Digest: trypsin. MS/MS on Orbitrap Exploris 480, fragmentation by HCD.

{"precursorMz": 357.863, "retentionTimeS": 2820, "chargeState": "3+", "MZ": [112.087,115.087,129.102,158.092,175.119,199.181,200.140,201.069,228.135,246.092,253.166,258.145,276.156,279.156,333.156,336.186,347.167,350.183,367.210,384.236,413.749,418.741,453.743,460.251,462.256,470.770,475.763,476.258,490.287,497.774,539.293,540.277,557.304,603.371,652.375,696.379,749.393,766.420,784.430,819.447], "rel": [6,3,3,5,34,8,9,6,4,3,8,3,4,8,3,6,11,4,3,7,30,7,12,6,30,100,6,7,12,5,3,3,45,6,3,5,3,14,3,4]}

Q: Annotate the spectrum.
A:
175.119  y1+
347.167  y3+
460.251  y4+
557.304  y5+
279.156  y5++
413.749  y7++
470.770  y8++
246.092  b2+
258.145  b4++
158.092  y1-NH3+
539.293  y5-H2O+
540.277  y5-NH3+
696.379  y6-NH3+
462.256  y8-NH3++
200.140  int. NL-CO
228.135  int. NL
384.236  int. NLR
112.087  immonium R-NH3

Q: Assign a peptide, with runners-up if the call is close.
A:
* MNLRPLGDR | confident, 99%